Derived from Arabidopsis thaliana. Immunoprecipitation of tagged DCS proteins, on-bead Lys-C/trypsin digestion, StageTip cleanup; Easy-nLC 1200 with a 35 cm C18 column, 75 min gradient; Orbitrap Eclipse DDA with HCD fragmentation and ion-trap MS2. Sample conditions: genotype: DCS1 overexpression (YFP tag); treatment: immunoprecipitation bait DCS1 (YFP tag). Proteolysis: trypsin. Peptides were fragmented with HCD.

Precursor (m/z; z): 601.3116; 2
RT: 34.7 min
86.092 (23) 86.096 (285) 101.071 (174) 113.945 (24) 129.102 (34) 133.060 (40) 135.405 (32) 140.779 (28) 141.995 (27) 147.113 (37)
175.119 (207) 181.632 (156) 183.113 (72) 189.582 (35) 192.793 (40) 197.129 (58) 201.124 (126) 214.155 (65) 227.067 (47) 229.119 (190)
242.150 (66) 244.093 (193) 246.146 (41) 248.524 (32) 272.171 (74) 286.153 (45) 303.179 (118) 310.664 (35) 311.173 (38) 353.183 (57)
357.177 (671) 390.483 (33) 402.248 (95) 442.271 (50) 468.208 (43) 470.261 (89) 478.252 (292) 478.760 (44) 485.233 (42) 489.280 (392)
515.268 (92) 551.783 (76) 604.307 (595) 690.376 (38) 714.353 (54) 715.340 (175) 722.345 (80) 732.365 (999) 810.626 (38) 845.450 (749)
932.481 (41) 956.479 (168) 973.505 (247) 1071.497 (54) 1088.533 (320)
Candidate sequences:
- IDQLQDSVQR (0.99)
Mods: none; Theoretical neutral mass: 1200.6099 Da; Precursor mass error: -1.0 ppm; Observed mass: 1200.609 Da; Order not fixed by the main ion series: none
Peak labels: y(6) = 732.365 | y(7) = 845.450 | b(3) = 357.177 | y(5) = 604.307 | y(4) = 489.280 | y(9) = 1088.533 | y(8)-18(2+) = 478.252 | imm(L/I) = 86.096 | y(8) = 973.505 | y(1) = 175.119 | int. DQ = 244.093 | b(2) = 229.119 | y(6)-17 = 715.340 | imm(Q) = 101.071 | y(8)-17 = 956.479 | a(2) = 201.124 | y(2) = 303.179 | y(3) = 402.248 | b(4) = 470.261 | int. QL = 242.150 | int. QL-28 = 214.155 | y(9)-17 = 1071.497 | y(6)-18 = 714.353 | y(2)-17 = 286.153 | int. DQLQ = 485.233